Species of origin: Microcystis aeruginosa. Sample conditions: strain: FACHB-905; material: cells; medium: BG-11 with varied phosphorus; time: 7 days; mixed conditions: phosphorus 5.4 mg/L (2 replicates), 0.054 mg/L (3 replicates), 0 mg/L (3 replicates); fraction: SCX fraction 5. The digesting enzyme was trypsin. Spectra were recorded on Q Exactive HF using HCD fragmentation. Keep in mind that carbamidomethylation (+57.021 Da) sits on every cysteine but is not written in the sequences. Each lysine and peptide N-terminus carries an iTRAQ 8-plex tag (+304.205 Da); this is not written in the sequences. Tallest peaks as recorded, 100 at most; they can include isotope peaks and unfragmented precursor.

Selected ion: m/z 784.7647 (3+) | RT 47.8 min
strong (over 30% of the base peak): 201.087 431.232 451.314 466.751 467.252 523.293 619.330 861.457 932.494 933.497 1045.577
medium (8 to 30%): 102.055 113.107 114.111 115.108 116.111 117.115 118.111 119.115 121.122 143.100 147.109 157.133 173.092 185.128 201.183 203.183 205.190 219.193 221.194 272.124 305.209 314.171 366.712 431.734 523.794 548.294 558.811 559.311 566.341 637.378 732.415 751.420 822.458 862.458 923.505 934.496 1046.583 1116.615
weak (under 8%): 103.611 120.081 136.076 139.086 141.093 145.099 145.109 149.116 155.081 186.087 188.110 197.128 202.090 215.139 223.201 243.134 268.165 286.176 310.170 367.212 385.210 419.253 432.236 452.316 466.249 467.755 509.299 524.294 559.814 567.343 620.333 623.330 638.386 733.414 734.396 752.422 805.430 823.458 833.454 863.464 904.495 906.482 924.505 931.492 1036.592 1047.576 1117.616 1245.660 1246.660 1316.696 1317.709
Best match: NEALEAIAEALTANADK
How sure: 0.99
Modifications: only the fixed ones
Elemental formula: C87[13C]14H170N26[15N]2O35
Theoretical neutral mass: 2351.2794 Da
Error: -3.0 ppm
Bond coverage: 16 of 16
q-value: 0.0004
Source protein: Gamma-glutamyl phosphate reductase (proA, B0JWW5)
Location: 31-47
Stretches of unproven order: none
Assignments: 102.055 immonium E, 113.107 reporter, 114.111 reporter, 115.108 reporter, 116.111 reporter, 117.115 reporter, 118.111 reporter, 119.115 reporter, 121.122 reporter, 155.081 TA-H2O internal, 157.133 AL-CO internal, 173.092 TA internal, 185.128 AL internal, 186.087 AN internal, 197.128 LT-H2O internal, 201.087 EA internal, 202.090 EA internal 13C, 215.139 LT internal, 243.134 LE internal, 268.165 ALT-H2O internal, 272.124 AEA internal, 286.176 ALT internal, 305.209 cleaved tag, 314.171 EAL internal, 419.253 b1, 451.314 y1, 452.316 y1 13C, 548.294 b2, 566.341 y2, 567.343 y2 13C, 619.330 b3, 620.333 b3 13C, 637.378 y3, 638.386 y3 13C, 732.415 b4, 733.414 y4-H2O, 734.396 y4-NH3, 751.420 y4, 752.422 y4 13C, 805.430 y5-NH3, 822.458 y5, 823.458 y5 13C, 861.457 b5, 862.458 b5 13C, 863.464 b5 13C2, 904.495 a6, 906.482 y6-NH3, 923.505 y6, 924.505 y6 13C, 932.494 b6, 933.497 b6 13C, 934.496 b6 13C2, 1036.592 y7, 1045.577 b7, 1046.583 b7 13C, 1116.615 b8, 1117.616 b8 13C, 1245.660 b9, 1246.660 b9 13C, 1316.696 b10, 1317.709 b10 13C